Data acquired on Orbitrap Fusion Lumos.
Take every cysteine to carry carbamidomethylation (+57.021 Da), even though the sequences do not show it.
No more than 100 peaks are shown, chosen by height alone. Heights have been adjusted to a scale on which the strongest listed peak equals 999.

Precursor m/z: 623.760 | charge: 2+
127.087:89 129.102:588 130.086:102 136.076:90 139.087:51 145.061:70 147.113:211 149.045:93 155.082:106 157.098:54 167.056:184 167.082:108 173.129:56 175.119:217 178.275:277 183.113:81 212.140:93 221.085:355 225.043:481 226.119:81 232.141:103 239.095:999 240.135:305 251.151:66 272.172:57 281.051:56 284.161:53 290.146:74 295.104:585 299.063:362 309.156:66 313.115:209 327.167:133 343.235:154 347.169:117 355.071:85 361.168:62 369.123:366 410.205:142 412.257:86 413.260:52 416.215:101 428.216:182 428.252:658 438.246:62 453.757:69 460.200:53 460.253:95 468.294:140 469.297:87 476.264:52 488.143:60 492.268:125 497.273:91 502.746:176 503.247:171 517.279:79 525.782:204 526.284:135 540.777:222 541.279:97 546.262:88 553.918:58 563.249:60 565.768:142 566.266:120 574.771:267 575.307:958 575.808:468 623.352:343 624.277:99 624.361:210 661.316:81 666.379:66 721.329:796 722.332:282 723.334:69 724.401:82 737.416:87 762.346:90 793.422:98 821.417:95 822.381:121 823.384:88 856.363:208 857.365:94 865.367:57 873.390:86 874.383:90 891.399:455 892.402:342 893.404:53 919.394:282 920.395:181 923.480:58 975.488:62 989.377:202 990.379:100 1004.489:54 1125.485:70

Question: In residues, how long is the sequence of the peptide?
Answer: It has 11 residues.

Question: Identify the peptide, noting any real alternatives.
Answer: GSIS(+79.97)TPNS(+79.97)PVK
Confidence in the match: high
Alternatives: none found

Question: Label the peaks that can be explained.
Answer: 129.10 [y1-H2O] | 130.09 [y1-NH3] | 145.06 [b2] | 147.11 [y1] | 240.14 [b3-H2O] | 327.17 [b4-H3PO4] | 343.24 [y3] | 361.17 [y6 2+] | 412.26 [y4-H3PO4] | 413.26 [y4-H3PO4 iso1] | 428.22 [b5-H3PO4] | 502.75 [y9-H3PO4 2+] | 503.25 [y9-H3PO4 2+ iso1] | 546.26 [y10-H3PO4 2+] | 574.77 [prec-H3PO4 2+] | 721.33 [y6] | 722.33 [y6 iso1] | 723.33 [y6 iso2] | 724.40 [y7-H3PO4] | 822.38 [y7] | 823.38 [y7 iso1] | 891.40 [y8-H3PO4] | 892.40 [y8-H3PO4 iso1] | 893.40 [y8-H3PO4 iso2] | 989.38 [y8] | 990.38 [y8 iso1] | 1004.49 [y9-H3PO4]

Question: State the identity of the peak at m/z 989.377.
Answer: At m/z 989.377 the ion is y8, which denotes the last 8 residues (STPNSPVK), charge 1+.